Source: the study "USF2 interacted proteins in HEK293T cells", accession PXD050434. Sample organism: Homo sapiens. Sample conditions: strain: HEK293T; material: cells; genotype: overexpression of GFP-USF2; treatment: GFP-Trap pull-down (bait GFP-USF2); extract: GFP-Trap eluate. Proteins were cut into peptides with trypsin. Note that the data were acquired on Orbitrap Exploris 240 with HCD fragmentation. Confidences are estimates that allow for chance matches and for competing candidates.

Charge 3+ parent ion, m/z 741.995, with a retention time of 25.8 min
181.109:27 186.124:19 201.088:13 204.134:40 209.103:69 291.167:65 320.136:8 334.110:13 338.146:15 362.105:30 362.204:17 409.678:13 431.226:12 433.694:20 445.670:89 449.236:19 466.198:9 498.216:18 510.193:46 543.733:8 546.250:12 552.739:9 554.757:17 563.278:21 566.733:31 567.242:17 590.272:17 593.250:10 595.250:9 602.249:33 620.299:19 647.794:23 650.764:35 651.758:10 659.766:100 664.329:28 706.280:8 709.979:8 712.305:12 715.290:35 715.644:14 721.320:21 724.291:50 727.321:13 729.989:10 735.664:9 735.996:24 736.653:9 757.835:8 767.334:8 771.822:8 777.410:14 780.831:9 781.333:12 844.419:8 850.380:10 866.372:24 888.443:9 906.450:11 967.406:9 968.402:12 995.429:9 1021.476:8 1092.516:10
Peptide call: HAEQERDELADEITNSASGK with an aluminium ion in place of three protons (+23.958 Da) (unlocalised)
ID confidence: 90%
Species: Homo sapiens
Precursor neutral mass: 2222.963 Da
Peak annotations:
a2 181.109
y2-18 186.124
AE internal 201.088
y2 204.134
b2 209.103
y3 291.167
b3-18 320.136
b3 338.146
y4 362.204
y5-18 431.226
b7^2 433.694
y5 449.236
b4 466.198
b8^2 510.193
y6-17 546.250
y6 563.278
b9^2 566.733
b10-18^2 593.250
b5 595.250
b10^2 602.249
b11-18^2 650.764
b11^2 659.766
y7 664.329
b12-18^2 715.290
b12^2 724.291
precursor-18^3 735.996
b13-18^2 771.822
y8 777.410
b13^2 780.831
b13^2 M+1 781.333
b7 866.372
y9-18 888.443
y9 906.450
b17^2 967.406
y10 1021.476
y11 1092.516